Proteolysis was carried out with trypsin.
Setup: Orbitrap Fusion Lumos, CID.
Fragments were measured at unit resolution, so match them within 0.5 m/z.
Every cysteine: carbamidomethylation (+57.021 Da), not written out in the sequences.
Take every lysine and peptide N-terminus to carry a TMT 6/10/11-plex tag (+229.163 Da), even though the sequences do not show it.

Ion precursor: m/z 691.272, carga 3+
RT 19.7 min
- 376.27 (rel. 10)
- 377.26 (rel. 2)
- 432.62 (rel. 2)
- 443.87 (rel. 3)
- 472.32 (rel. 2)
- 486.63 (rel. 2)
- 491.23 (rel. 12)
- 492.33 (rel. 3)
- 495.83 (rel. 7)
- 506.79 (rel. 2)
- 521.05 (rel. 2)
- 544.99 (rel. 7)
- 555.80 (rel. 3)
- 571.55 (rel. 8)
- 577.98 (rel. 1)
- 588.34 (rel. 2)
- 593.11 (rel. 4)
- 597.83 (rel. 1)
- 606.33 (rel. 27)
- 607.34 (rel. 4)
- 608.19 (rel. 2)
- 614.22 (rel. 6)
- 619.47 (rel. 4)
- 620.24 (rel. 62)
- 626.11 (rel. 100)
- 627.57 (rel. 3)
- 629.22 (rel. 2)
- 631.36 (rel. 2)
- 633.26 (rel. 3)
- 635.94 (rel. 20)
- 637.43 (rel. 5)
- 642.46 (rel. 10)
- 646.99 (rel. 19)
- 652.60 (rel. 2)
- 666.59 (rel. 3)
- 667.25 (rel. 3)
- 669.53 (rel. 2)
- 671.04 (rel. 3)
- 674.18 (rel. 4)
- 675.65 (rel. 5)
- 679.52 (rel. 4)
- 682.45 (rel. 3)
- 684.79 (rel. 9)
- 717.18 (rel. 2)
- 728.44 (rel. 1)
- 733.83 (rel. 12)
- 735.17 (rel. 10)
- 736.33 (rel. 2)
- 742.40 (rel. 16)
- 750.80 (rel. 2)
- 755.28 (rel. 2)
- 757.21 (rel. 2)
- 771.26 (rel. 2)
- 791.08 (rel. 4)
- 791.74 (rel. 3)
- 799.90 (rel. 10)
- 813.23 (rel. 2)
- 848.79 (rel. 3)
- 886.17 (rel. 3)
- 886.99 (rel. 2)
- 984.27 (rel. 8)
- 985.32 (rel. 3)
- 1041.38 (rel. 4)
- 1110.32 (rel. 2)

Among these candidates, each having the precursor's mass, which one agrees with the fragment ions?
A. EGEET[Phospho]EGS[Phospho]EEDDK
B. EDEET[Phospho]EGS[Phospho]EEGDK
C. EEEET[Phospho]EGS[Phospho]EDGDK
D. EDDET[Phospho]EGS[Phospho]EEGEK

(A)

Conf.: 0.99
Interpreted peaks: y1 = 376.27, y1 M+1 = 377.26, b6-H3PO4^2+ = 443.87, y2 = 491.23, y2 M+1 = 492.33, y7-H3PO4^2+ = 495.83, b8-H3PO4^2+ = 555.80, y3 = 606.33, y3 M+1 = 607.34, b9-H3PO4^2+ = 620.24, b4 = 674.18, b10-H3PO4^2+ = 684.79, b10^2+ = 733.83, y4 = 735.17, y4 M+1 = 736.33, b11-H3PO4^2+ = 742.40, b12-H3PO4^2+ = 799.90, b6-H3PO4 = 886.17, b6-H3PO4 M+1 = 886.99, b6 = 984.27, b6 M+1 = 985.32, b7 = 1041.38, b8-H3PO4 = 1110.32